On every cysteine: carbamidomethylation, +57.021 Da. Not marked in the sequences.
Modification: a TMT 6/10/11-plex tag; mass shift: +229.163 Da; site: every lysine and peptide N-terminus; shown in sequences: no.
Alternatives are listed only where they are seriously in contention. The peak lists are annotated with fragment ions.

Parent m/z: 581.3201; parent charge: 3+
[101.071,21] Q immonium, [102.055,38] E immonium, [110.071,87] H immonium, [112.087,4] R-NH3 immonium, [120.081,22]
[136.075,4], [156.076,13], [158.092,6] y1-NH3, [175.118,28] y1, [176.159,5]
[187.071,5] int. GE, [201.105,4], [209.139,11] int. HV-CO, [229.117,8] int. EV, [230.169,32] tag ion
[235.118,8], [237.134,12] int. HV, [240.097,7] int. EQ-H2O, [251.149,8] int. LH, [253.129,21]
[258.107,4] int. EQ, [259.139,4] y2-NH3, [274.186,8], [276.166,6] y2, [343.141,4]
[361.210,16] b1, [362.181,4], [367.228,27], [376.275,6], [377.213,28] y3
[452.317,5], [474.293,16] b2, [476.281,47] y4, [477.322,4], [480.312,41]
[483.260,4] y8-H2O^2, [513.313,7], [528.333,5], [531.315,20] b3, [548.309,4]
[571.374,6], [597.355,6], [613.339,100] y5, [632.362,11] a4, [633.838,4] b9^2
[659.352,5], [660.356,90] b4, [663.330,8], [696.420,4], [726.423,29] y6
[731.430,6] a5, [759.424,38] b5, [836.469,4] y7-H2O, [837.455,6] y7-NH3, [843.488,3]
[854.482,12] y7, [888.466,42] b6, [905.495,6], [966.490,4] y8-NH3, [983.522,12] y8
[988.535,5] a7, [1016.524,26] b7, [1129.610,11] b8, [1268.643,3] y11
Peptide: MLGEVEQLHVTTR
Chance of being right: 0.99
Modifications: only the fixed ones
Formula: C72[13C]4H129N20[15N]O23S
Error: -0.6 ppm
Share of listed intensity explained: 78%
Measured neutral mass: 1740.938 Da

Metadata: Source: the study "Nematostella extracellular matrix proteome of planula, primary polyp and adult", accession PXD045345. Sample source (organism): Nematostella vectensis. Conditions of this sample: material: decellularized mesoglea (extracellular matrix). Proteolytic enzyme: trypsin. Instrument of acquisition: Q Exactive.